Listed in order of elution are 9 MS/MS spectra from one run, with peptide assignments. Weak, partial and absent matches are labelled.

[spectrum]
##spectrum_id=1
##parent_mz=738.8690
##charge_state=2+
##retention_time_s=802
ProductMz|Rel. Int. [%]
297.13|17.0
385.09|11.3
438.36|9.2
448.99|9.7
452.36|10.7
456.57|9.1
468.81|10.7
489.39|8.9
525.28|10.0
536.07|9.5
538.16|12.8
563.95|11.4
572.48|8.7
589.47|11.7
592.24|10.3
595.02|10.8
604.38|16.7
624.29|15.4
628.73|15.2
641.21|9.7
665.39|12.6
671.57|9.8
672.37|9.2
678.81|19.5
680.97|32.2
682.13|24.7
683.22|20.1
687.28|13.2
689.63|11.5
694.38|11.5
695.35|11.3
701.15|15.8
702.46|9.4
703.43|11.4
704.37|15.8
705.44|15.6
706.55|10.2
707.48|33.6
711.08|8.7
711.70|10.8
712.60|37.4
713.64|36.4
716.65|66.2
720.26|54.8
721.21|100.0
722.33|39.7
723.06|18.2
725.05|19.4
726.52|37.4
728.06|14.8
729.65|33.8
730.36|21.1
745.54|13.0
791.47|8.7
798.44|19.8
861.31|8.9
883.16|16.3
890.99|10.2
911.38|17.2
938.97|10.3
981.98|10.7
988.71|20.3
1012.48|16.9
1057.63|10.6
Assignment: no peptide assigned
Neutral mass: 1475.723 Da

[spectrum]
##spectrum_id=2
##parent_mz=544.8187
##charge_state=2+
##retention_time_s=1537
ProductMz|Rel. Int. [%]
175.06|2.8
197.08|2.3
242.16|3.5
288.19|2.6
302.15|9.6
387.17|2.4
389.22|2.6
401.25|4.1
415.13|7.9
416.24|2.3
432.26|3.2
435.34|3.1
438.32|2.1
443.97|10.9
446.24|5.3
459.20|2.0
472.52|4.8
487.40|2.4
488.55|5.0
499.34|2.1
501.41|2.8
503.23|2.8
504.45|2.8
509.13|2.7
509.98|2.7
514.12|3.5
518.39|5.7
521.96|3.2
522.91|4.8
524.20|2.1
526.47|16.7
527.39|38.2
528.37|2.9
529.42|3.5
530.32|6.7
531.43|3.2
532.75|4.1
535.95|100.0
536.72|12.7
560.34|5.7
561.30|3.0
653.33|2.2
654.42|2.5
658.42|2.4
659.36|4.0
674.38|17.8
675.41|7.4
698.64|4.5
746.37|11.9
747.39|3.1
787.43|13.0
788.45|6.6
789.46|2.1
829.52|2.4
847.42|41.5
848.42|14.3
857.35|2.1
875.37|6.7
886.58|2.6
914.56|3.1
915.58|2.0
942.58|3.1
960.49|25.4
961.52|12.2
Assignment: KLTSEELIR
Certainty: almost certain
Modifications: none
Molecular formula: C47H85N13O16
Precursor mass error: -0.8 ppm
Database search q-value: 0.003
Neutral mass: 1087.623 Da
Residues the ladder does not order: none
Labelled peaks: 175.06 = y1 | 242.16 = b2 | 288.19 = y2 | 401.25 = y3 | 530.32 = y4 | 535.95 = precursor-H2O^2 | 659.36 = y5 | 746.37 = y6 | 747.39 = y6 13C | 847.42 = y7 | 848.42 = y7 13C | 914.56 = b8 | 915.58 = b8 13C | 942.58 = y8-H2O | 960.49 = y8 | 961.52 = y8 13C

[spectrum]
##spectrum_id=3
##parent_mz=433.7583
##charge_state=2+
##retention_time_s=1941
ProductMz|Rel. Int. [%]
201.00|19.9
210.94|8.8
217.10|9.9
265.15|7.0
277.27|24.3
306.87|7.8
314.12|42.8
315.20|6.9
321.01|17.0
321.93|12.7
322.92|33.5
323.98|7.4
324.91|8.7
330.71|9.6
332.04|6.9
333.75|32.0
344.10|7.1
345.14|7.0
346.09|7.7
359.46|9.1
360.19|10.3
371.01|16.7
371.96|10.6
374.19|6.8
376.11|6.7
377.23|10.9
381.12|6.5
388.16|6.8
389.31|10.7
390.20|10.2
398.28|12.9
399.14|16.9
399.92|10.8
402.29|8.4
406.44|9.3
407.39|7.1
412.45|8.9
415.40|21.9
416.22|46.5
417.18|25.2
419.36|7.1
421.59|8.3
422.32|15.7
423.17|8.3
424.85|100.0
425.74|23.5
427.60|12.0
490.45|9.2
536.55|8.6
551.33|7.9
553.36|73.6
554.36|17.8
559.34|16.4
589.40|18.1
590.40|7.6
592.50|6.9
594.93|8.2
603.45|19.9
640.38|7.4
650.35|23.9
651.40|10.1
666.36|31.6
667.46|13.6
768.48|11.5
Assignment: no peptide assigned
Neutral mass: 865.502 Da

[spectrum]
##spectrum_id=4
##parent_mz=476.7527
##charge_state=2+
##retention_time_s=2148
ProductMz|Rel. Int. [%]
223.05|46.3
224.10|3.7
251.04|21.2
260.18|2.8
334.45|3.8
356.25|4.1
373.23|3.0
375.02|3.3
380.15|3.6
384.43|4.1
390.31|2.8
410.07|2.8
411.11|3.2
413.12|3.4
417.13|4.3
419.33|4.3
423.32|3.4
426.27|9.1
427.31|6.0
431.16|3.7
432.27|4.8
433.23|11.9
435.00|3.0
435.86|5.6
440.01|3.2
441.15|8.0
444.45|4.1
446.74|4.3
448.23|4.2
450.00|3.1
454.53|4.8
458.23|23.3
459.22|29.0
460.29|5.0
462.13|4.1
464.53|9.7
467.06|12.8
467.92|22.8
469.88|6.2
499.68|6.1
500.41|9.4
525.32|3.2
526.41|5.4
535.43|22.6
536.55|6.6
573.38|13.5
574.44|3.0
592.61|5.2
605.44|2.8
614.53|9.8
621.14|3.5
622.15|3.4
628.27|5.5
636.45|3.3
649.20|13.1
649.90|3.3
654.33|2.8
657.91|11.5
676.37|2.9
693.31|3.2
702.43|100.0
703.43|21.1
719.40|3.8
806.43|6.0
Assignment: SYEEALLK
Certainty: almost certain
Modifications: none
Molecular formula: C43H69N9O15
Precursor mass error: -0.5 ppm
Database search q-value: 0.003
Neutral mass: 951.491 Da
Residues the ladder does not order: none
Labelled peaks: 223.05 = a2 | 251.04 = b2 | 260.18 = y2 | 356.25 = y3-NH3 | 373.23 = y3 | 380.15 = b3 | 433.23 = y7^2 | 444.45 = y4 | 467.92 = precursor-H2O^2 | 573.38 = y5 | 574.44 = y5 13C | 693.31 = b6 | 702.43 = y6 | 703.43 = y6 13C | 806.43 = b7

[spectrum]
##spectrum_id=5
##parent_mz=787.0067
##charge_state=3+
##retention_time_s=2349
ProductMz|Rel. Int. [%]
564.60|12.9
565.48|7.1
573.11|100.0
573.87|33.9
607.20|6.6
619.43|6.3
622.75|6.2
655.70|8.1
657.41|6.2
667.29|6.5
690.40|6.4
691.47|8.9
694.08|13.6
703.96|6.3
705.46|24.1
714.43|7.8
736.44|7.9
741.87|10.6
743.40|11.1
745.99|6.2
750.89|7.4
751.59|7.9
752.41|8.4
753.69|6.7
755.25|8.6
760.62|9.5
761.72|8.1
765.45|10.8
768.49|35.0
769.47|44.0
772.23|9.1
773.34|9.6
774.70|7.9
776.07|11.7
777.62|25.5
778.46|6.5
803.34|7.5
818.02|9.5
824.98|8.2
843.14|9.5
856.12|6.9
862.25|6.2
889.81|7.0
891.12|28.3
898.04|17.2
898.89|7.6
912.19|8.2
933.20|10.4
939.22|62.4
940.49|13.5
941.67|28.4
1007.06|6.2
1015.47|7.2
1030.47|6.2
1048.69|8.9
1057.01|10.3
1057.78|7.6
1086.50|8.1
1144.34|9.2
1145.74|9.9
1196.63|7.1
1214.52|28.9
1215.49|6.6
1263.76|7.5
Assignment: no confident match
Neutral mass: 2357.998 Da

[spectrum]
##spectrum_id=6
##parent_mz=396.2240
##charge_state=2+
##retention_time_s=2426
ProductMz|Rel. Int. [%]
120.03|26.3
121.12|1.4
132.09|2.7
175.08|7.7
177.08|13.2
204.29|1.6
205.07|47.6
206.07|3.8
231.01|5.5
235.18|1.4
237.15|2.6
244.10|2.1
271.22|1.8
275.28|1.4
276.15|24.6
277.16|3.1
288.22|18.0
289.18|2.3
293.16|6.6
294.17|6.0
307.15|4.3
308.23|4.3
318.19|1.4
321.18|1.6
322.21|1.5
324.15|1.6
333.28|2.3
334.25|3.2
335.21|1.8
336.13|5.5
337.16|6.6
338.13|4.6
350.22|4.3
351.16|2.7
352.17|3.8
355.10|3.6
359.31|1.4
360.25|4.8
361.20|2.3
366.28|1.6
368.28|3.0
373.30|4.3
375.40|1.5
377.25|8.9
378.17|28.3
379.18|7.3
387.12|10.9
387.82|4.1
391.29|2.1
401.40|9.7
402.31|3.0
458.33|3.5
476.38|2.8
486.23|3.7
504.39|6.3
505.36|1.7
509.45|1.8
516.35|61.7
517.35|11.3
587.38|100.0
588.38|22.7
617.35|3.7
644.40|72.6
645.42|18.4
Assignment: FGADILR
Certainty: highly likely
Modifications: none
Molecular formula: C36H58N10O10
Precursor mass error: -0.4 ppm
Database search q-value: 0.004
Neutral mass: 790.433 Da
Residues the ladder does not order: none
Labelled peaks: 175.08 = y1 | 177.08 = a2 | 205.07 = b2 | 276.15 = b3 | 288.22 = y2 | 387.12 = precursor-H2O^2 | 391.29 = b4 | 401.40 = y3 | 402.31 = y3 13C | 486.23 = b5-H2O | 504.39 = b5 | 505.36 = b5 13C | 516.35 = y4 | 517.35 = y4 13C | 587.38 = y5 | 588.38 = y5 13C | 617.35 = b6 | 644.40 = y6 | 645.42 = y6 13C

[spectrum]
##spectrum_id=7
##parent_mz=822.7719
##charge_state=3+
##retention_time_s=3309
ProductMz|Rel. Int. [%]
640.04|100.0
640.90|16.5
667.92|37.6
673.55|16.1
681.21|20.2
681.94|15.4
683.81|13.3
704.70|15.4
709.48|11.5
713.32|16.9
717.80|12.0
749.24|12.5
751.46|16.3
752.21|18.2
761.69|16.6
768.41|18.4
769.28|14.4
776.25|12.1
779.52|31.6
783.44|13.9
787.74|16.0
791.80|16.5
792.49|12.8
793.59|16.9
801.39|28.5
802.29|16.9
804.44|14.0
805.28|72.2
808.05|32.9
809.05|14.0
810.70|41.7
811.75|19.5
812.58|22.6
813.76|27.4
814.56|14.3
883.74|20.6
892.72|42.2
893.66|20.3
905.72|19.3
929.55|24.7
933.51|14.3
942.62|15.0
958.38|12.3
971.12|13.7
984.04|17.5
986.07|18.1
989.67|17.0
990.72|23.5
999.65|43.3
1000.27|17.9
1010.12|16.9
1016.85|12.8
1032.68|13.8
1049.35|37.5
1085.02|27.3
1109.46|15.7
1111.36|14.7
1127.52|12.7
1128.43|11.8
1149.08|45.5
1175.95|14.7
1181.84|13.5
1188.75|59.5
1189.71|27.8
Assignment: VAGAAVDVFTKEPPTGNPLLGQER
Certainty: more likely than not
Neutral mass: 2465.294 Da
Labelled peaks: 640.04 = y12^2 | 704.70 = y13^2 | 768.41 = y14^2 | 812.58 = y7 | 892.72 = y16^2 | 989.67 = b20^2 | 999.65 = y18^2 | 1049.35 = y19^2 | 1149.08 = y22^2 | 1181.84 = y11 | 1188.75 = b12 | 1189.71 = b12 13C

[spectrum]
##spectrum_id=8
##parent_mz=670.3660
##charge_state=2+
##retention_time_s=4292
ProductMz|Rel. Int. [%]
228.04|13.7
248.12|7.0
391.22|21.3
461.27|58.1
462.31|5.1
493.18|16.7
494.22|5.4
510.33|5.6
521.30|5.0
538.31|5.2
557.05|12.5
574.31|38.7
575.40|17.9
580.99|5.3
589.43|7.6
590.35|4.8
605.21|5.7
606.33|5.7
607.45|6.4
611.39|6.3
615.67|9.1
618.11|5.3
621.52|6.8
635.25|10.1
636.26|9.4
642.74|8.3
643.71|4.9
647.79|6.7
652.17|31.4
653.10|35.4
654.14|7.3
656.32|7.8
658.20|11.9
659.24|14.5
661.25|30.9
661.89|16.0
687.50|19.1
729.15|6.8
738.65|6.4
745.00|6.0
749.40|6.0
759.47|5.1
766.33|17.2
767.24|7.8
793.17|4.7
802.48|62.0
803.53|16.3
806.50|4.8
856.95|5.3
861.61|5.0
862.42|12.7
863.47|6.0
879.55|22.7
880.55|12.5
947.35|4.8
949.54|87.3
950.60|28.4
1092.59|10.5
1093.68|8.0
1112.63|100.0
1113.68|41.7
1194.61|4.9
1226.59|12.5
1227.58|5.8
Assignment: unassigned
Neutral mass: 1338.717 Da

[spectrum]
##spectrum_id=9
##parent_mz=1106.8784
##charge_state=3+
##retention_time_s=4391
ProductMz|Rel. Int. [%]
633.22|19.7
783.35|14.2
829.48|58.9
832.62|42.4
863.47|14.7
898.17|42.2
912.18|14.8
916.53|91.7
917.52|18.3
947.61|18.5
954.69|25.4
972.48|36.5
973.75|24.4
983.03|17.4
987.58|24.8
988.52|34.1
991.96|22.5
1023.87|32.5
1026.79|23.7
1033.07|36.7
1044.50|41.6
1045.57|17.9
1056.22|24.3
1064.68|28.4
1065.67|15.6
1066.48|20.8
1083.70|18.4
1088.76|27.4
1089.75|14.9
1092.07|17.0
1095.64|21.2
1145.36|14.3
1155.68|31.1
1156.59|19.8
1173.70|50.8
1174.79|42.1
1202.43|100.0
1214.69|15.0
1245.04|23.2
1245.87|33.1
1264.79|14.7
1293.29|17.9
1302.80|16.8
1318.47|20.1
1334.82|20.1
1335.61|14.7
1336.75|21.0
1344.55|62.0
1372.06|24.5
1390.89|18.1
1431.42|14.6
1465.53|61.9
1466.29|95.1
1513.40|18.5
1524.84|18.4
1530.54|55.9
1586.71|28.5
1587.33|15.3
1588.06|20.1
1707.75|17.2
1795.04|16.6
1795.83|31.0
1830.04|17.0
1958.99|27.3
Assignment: LGIDSM[+15.9949]PEIEPPSISVISTYEGASPEDVEIK
Certainty: highly likely
Modifications: oxidation on M6
Molecular formula: C145H232N32O54S
Precursor mass error: +0.6 ppm
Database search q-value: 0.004
Neutral mass: 3317.613 Da
Residues the ladder does not order: L1-M6, P7-I9, E10-I17, S18-T19, P25-V28
Labelled peaks: 633.22 = b6 | 829.48 = y7 | 832.62 = b16-H2O^2 | 898.17 = b17^2 | 916.53 = y8 | 917.52 = y8 13C | 972.48 = b9 | 983.03 = b19-H2O^2 | 987.58 = y9 | 991.96 = b19^2 | 1044.50 = y10 | 1045.57 = y10 13C | 1064.68 = b20-H2O^2 | 1173.70 = y11 | 1174.79 = y11 13C | 1202.43 = b23^2 | 1245.87 = b24^2 | 1334.82 = y25-H2O^2 | 1336.75 = y12 | 1465.53 = b28^2 | 1524.84 = y14 | 1530.54 = b29^2 | 1586.71 = b30^2 | 1795.04 = b17

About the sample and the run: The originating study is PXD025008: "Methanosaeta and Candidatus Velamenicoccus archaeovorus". Conditions of this sample: run type: fraction series; organism: Methanosaeta and Candidatus Velamenicoccus archaeovorus (enrichment culture); material: cells; medium: methanogenic medium with limonene as carbon source; fraction: gel slice 02. Proteins were digested with trypsin. MS/MS on LTQ Orbitrap Velos, fragmentation by CID. Fragment tolerance: 0.5 m/z.